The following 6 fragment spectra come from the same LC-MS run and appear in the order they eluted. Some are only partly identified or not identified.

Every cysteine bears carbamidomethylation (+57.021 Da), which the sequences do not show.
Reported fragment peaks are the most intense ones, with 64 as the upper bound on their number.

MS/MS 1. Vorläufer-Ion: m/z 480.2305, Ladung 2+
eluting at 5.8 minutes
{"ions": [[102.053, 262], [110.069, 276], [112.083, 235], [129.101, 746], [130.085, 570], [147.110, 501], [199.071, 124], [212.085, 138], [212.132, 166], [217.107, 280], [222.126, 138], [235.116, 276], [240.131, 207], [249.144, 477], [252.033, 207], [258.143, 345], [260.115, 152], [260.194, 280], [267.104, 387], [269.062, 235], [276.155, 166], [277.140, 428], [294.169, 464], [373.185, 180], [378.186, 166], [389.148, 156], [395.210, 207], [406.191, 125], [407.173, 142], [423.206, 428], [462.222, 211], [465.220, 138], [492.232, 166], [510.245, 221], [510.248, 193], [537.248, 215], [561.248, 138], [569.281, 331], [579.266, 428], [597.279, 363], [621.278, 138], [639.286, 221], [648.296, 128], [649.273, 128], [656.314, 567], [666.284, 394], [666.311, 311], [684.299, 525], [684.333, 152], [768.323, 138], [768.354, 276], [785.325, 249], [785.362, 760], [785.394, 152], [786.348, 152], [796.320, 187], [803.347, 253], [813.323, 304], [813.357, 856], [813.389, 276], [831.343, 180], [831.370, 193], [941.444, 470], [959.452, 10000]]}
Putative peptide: HRSESESK (0.50); or HRSESSEK (0.10)
Two adjacent residues could be the other way round.
Peak assignments (top candidate): 110.069 = imm(H), 130.085 = y_1-NH3, 147.110 = y_1, 276.155 = b_2-H2O, 277.140 = b_2-NH3, 294.169 = b_2, 407.173 = b_7++, 492.232 = b_4-H2O, 510.245 = b_4, 561.248 = y_5-H2O, 569.281 = a_5, 579.266 = y_5, 597.279 = b_5, 648.296 = y_6-H2O, 649.273 = y_6-NH3, 666.284 = y_6, 785.362 = a_7, 796.320 = b_7-NH3, 813.357 = b_7

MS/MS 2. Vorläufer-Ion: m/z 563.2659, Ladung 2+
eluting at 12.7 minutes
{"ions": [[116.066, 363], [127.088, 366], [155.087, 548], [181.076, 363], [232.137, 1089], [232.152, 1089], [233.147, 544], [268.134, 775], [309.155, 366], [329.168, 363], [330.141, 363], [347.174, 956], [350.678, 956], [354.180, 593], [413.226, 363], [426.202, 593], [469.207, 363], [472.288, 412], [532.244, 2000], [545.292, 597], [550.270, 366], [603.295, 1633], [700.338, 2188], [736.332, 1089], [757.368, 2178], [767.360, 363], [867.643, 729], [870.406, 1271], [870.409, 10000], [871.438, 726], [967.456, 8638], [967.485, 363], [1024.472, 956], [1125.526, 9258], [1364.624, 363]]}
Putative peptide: no confident match

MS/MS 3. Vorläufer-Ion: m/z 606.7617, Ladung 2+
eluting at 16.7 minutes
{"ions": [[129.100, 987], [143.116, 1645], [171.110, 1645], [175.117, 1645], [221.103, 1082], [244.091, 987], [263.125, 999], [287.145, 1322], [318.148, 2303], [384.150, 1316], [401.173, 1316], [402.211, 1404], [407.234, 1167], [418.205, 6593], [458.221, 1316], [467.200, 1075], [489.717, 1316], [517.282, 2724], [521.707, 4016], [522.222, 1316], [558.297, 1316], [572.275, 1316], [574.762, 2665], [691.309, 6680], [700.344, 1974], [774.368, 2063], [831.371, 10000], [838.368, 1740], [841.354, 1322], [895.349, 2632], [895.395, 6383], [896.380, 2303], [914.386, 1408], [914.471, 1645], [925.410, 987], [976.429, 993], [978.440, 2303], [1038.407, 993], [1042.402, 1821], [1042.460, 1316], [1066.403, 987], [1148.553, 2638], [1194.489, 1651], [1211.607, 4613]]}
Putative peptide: unknown

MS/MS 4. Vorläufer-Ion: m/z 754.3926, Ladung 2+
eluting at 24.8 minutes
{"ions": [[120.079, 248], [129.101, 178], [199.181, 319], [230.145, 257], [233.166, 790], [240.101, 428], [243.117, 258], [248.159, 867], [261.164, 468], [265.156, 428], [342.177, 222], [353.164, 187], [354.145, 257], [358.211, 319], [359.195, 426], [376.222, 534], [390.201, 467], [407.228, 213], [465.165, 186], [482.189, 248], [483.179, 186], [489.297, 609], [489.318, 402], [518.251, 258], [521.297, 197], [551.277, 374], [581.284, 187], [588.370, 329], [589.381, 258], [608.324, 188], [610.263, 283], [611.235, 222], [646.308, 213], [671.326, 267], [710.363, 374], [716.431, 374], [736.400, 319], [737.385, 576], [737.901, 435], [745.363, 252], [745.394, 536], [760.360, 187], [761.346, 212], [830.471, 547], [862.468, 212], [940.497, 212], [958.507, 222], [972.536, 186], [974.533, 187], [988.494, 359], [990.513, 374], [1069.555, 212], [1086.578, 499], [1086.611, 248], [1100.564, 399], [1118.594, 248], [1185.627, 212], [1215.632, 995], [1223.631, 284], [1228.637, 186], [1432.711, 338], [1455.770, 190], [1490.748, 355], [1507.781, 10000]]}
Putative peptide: no peptide assigned

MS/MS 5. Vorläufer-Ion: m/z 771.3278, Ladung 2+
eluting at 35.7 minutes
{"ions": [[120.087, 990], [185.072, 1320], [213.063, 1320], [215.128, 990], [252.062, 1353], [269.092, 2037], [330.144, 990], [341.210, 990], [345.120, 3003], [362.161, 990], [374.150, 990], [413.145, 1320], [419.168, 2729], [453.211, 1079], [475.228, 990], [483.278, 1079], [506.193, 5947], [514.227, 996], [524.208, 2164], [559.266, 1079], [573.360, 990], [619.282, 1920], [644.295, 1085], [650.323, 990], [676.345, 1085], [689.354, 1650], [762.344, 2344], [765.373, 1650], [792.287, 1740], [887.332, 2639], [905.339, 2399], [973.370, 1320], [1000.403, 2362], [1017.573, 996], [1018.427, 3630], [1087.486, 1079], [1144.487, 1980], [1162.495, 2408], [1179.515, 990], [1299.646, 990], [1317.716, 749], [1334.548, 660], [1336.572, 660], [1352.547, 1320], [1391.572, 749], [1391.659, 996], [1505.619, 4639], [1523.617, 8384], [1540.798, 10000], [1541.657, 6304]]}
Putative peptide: not identified

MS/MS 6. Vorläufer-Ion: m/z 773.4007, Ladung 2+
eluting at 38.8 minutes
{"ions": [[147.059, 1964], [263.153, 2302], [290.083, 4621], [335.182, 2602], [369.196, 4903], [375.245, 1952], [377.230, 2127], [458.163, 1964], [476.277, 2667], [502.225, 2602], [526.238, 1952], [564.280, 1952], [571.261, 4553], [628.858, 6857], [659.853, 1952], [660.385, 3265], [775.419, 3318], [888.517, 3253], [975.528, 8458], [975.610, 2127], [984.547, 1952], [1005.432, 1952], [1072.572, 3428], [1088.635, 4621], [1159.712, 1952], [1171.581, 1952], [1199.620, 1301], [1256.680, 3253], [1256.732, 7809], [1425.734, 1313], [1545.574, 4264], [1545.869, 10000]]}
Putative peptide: no confident match

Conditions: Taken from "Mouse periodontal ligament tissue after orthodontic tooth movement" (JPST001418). Species: Mus musculus. PFA-fixed, EDTA-decalcified cryosections, laser microdissection; SDS extraction, in-gel trypsin digestion; nanoLC C18 40-min gradient on TripleTOF 5600+, data-dependent acquisition, triplicate injections; Mascot search, spectral counting. Sample conditions: strain: C57BL/6J; material: periodontal ligament, mesial side (compression); treatment: orthodontic tooth movement (Ni-Ti coil spring, 25 gf); time: 14 days. Peptides were produced with trypsin as the protease. Data acquired on TripleTOF 5600.